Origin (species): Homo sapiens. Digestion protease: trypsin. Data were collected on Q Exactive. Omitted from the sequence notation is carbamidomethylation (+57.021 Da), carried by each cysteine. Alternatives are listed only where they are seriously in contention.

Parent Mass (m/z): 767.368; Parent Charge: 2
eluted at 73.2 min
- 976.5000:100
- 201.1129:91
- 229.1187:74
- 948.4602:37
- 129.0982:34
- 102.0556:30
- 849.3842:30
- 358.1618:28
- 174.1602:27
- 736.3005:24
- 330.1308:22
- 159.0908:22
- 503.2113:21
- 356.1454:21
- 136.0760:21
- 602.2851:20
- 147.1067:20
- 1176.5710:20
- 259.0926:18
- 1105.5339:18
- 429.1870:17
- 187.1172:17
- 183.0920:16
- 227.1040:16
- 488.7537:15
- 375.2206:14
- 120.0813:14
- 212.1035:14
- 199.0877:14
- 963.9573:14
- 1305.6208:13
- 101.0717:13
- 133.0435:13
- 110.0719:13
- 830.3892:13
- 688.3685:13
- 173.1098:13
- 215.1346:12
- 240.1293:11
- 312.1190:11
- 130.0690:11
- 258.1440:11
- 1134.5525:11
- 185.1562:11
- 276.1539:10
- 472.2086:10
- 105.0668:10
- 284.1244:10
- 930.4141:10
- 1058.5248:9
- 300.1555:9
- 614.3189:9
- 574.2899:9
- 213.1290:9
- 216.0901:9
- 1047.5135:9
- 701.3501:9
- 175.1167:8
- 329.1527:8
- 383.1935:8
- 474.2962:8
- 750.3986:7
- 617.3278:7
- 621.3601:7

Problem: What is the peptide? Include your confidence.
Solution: VEEAEPEEFVVEK
Confidence: near certain, 99%

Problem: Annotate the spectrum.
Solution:
102.0556,E immonium
120.0813,F immonium
229.1187,b2
258.1440,y2-H2O
276.1539,y2
312.1190,int(EEA-H2O)
330.1308,int(EEA)
356.1454,int(EPE)
358.1618,b3
375.2206,y3
474.2962,y4
488.7537,y8^2
503.2113,int(PEEF)
602.2851,int(PEEFV)
621.3601,y5
701.3501,int(PEEFVV)
750.3986,y6
976.5000,y8
1105.5339,y9
1176.5710,y10
1305.6208,y11

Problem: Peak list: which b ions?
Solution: b2 and b3.

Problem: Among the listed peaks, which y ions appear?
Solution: y2, y3, y4, y5, y6, y8, y9, y10 and y11.

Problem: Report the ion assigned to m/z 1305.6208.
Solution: The annotation at m/z 1305.6208 is y11, which stands for the last 11 residues (EAEPEEFVVEK), charge 1+.

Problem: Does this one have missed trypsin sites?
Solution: None were missed.